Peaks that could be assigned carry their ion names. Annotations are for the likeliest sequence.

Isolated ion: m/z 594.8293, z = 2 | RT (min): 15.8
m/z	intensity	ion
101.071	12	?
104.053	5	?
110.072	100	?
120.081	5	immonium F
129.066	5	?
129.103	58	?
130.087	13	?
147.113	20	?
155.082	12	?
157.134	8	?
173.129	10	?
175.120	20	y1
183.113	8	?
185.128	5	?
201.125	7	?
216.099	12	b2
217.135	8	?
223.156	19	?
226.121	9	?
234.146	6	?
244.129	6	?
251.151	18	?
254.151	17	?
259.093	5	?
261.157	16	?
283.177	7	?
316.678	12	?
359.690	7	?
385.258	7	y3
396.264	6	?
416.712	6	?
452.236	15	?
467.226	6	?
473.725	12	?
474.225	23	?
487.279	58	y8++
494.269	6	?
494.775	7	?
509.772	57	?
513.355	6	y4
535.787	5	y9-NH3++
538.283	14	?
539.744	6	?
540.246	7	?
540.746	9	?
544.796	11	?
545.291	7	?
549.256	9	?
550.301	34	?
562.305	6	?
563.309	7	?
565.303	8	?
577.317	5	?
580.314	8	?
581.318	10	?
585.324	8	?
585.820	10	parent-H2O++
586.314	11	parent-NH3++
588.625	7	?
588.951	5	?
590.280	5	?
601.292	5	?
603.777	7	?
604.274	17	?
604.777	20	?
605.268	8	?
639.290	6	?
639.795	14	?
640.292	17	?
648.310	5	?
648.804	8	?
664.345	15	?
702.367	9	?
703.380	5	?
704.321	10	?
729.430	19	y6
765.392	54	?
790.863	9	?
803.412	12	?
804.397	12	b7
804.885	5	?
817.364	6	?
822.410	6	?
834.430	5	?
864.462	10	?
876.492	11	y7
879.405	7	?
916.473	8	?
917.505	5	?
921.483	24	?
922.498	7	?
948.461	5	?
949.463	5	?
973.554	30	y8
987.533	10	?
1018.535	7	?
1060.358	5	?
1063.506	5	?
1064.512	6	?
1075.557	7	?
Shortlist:
* TNPFSEKPIR, probability 0.85
Modified residues: none
Bond coverage: 6 of 9
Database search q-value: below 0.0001
Source protein: LysR family member (MMP0033, Q6M184)
Measured neutral mass: 1187.644 Da
Order not fixed by the main ion series: T1-N2, S5-E6, P8-I9

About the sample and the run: Species listed for the study: Nitratidesulfovibrio vulgaris str. Hildenborough and Methanococcus maripaludis S2. Sample conditions: material: whole cells; medium: CCMA medium, anaerobic, 37 °C; time: stationary phase. Proteins were cut into peptides with trypsin. Fragmentation was carried out by HCD, with Orbitrap Exploris 480 as the instrument.